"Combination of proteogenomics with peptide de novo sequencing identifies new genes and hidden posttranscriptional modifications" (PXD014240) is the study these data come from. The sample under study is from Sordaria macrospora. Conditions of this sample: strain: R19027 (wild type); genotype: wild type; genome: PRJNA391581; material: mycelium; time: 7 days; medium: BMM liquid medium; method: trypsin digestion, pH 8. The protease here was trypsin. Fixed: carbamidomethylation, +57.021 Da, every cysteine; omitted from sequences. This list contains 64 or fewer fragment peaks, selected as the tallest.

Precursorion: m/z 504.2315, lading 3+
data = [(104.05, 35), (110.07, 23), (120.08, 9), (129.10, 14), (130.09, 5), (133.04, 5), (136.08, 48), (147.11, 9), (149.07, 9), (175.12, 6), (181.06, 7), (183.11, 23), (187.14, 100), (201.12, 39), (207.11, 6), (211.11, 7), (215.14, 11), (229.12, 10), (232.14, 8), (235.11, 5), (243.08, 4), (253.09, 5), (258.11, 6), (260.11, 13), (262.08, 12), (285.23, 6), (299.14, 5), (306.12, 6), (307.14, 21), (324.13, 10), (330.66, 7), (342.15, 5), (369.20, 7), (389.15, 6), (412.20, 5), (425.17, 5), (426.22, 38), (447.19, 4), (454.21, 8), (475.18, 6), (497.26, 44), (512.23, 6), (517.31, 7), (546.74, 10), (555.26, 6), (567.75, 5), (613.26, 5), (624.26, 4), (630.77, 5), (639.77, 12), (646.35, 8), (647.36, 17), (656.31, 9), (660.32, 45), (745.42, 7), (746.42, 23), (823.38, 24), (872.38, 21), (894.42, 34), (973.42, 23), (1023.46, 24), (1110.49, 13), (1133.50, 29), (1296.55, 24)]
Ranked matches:
1. EVMQEAYYAGHGR (confident)
Modifications: none
Molecular formula: C65H95N19O21S
Monoisotopic mass: 1509.6671 Da
Cleavages seen: 10 of 12
Source protein: 5'-deoxynucleotidase (SMACR_01136, A0A8S8ZU13)
Observed mass: 1509.673 Da
Stretches of unproven order: E1-V2, M3-Q4
Ion assignments: 110.07 -> imm H, 136.08 -> imm Y, 175.12 -> y1, 201.12 -> a2, 207.11 -> int. AY-CO, 211.11 -> b2-H2O, 229.12 -> b2, 232.14 -> y2, 235.11 -> int. AY, 258.11 -> int. QE, 260.11 -> int. MQ, 330.66 -> y6^2, 342.15 -> b3-H2O, 369.20 -> y3, 389.15 -> int. MQE, 412.20 -> y7^2, 426.22 -> y4, 497.26 -> y5, 512.23 -> y9^2, 567.75 -> y10-NH3^2, 660.32 -> y6, 823.38 -> y7, 894.42 -> y8, 1023.46 -> y9, 1133.50 -> y10-H2O